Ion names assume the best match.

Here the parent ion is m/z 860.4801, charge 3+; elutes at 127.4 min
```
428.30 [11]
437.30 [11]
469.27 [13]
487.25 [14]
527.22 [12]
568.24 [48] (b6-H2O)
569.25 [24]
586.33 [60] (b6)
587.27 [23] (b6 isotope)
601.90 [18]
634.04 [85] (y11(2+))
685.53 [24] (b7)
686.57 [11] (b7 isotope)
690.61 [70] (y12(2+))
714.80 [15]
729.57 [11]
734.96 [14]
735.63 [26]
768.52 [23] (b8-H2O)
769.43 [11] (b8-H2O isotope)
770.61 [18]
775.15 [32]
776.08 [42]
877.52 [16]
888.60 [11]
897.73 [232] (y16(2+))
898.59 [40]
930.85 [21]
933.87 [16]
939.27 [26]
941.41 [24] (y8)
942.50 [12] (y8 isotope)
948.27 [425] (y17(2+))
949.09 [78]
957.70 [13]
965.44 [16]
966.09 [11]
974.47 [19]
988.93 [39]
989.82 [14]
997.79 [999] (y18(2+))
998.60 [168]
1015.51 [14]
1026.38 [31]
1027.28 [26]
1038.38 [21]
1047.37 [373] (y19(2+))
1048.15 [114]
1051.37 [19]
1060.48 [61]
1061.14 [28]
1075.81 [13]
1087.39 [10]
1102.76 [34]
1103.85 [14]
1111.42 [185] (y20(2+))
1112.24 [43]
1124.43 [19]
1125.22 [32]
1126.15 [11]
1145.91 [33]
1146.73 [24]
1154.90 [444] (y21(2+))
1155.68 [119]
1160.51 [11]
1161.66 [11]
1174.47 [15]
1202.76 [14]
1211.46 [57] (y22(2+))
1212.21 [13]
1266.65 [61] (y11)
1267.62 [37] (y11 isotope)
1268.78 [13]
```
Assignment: SAISQVVTAETLLPIDLGM(ox)TTFKK
Estimated confidence: probable
Mods: oxidation on M19
Chemical formula: C115H195N27O37S
Bond coverage: 10 of 23
From protein: ATP synthase gamma chain (atpG, Q6MGM6)
Position in protein: 177-200
Protein's organism: Bdellovibrio bacteriovorus
Precursor neutral mass: 2578.418 Da

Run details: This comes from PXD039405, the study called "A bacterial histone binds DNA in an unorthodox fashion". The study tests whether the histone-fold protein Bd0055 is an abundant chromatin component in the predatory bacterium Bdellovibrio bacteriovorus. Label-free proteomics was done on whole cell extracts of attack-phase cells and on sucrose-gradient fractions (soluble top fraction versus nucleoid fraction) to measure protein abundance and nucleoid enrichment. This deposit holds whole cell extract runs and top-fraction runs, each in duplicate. Experimental condition: organism: Bdellovibrio bacteriovorus; material: cells; extract: sucrose gradient top fraction (soluble cytosolic proteins); method: LTQ Orbitrap Velos, CID, 120 min stepped gradient. Digested with trypsin. Fragmentation technique: CID. The fragment scans are low resolution (about ±0.5 m/z).